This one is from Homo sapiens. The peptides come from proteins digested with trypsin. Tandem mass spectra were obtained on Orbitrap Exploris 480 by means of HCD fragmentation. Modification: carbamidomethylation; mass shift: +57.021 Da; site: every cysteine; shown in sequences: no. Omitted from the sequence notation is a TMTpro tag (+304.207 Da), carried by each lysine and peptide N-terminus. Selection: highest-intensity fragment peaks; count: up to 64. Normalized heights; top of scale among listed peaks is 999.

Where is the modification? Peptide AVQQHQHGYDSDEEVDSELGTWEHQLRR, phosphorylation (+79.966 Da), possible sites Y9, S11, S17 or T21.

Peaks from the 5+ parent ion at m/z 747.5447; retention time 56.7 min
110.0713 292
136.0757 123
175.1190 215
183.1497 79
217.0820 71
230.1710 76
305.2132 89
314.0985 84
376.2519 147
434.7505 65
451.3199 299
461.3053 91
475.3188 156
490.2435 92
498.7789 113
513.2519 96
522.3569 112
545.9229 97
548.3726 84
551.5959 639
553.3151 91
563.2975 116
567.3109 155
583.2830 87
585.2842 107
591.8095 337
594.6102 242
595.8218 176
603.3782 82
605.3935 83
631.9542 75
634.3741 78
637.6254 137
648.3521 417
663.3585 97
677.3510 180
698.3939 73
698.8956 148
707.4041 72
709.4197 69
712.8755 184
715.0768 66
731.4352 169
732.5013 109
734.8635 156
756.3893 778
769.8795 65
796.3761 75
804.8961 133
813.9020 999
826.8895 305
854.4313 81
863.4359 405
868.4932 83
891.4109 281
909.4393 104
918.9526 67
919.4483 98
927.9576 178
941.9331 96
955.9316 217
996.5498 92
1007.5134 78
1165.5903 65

AVQQHQHGYDS[+79.9663]DEEVDSELGTWEHQLRR, with S11 as the site. b10^3 at 490.2435, b9^2 at 677.3510 and b10^2 at 734.8635 will fit S11 but will not fit Y9. Ion evidence (y12^2 at 756.3893, y13^2 at 813.9020 and y14^2 at 863.4359) fits S11, not S17. The evidence from y10^2 at 648.3521, y12^2 at 756.3893 and y13^2 at 813.9020 fits S11 and not T21.

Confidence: very likely, 95%
Assigned peaks: 175.1190 y1, 709.4197 y5, 563.2975 y8^2, 591.8095 y9^2, 648.3521 y10^2, 712.8755 y11^2, 756.3893 y12^2, 813.9020 y13^2, 863.4359 y14^2, 927.9576 y15^2, 376.2519 b1, 475.3188 b2, 603.3782 b3, 731.4352 b4, 868.4932 b5, 434.7505 b5^2, 996.5498 b6, 498.7789 b6^2, 567.3109 b7^2, 595.8218 b8^2, 677.3510 b9^2, 734.8635 b10^2, 490.2435 b10^3, 1007.5134 y7-NH3, 1165.5903 y9-NH3, 804.8961 y13-H2O^2, 854.4313 y14-H2O^2, 918.9526 y15-H2O^2, 919.4483 y15-NH3^2, 826.8895 b12-H3PO4^2, 891.4109 b13-H3PO4^2, 955.9316 b14-H3PO4^2, 217.0820 int. SE, 110.0713 imm. H, 136.0757 imm. Y, 305.2132 intact tag